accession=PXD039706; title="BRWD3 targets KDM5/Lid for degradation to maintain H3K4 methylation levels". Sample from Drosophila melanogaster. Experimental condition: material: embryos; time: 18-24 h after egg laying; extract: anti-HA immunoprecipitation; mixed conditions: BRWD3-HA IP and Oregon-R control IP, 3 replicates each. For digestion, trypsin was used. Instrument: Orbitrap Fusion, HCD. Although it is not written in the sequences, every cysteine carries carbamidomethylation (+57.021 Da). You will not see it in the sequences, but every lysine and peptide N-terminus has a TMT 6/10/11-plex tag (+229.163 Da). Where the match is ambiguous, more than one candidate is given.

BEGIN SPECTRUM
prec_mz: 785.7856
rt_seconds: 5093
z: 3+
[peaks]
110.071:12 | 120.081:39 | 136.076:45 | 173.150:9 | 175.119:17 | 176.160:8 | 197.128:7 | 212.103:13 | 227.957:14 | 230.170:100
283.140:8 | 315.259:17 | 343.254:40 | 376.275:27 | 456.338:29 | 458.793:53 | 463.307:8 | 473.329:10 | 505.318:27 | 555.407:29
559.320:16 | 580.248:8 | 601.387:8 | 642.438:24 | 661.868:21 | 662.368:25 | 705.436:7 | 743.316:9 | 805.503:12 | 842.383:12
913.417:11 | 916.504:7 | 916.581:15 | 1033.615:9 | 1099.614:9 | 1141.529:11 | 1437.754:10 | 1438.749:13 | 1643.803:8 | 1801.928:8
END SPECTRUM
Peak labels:
175.119 → y1 +R
559.320 → y5
916.581 → y6 +K
458.793 → y6^2+
661.868 → y10^2+
1437.754 → y11 +D
343.254 → b1 +L
456.338 → b2 +L
555.407 → b3 +V
642.438 → b4 +S
805.503 → b5 +Y
1033.615 → b7 +ID
315.259 → a1
197.128 → int(PV)
120.081 → imm(F)
136.076 → imm(Y)
230.170 → tag ion
662.368 → y10^2+ isotope
1438.749 → y11 isotope
Peptide candidates:
- LLVSYIDSGFDKPVTSR: secure
Molecular formula: C102[13C]8H177N23[15N]2O31
Calculated monoisotopic mass: 2354.3251 Da
Explained intensity: 69%
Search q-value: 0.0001
Protein: Uncharacterized protein, isoform E (Dmel\CG1674, Q9V4C1)
Residues: 40-56
Species: Drosophila melanogaster
Precursor neutral mass: 2354.335 Da
Residues the ladder does not order: S8-D11, P13-S16